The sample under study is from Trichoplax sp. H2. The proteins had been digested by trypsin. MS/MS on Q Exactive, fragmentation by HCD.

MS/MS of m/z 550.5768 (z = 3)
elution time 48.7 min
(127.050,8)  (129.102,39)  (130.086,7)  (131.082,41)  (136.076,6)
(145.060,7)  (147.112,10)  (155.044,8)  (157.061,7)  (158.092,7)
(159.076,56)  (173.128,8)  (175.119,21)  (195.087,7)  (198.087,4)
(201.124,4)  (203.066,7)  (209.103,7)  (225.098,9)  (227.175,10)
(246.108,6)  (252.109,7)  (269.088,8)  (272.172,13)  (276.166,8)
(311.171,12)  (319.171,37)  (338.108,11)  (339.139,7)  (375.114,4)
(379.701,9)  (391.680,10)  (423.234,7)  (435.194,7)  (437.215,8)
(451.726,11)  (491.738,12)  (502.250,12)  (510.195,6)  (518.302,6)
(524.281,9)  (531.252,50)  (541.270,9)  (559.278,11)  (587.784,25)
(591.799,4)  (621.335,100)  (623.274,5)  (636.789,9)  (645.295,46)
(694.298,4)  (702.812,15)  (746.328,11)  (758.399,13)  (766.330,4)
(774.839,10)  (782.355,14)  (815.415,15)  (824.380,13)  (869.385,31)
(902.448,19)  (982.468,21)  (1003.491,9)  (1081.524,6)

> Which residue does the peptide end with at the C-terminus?
The residue is arginine (R).

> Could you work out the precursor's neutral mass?
Take the m/z, subtract 1.00728, multiply what remains by 3, and you get 1648.709 Da.

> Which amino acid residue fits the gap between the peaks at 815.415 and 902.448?
Between the peaks lies a gap of 87.033, matching serine (S), for which the residue mass is 87.032.

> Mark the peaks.
175.119 (y1) | 276.166 (y2) | 423.234 (y3) | 524.281 (y4) | 621.335 (y5) | 311.171 (y5^2) | 758.399 (y6) | 379.701 (y6^2) | 815.415 (y7) | 902.448 (y8) | 451.726 (y8^2) | 1003.491 (y9) | 502.250 (y9^2) | 559.278 (y10^2) | 587.784 (y11^2) | 645.295 (y12^2) | 702.812 (y13^2) | 746.328 (y14^2) | 774.839 (y15^2) | 159.076 (b2) | 246.108 (b3) | 158.092 (y1-NH3) | 636.789 (y12-NH3^2) | 694.298 (y13-NH3^2) | 766.330 (y15-NH3^2) | 131.082 (a2) | 127.050 (int GS-H2O) | 145.060 (int GS) | 195.087 (int GH) | 203.066 (int SD) | 375.114 (int GSDD)

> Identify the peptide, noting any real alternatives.
  TGSDDGNTSGHPTFTR 0.99

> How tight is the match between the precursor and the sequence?
Taking 550.5765 as the calculated m/z, the error equals +0.5 ppm.

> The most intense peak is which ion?
m/z 621.335 is y5: the last 5 residues (PTFTR), charge 1+.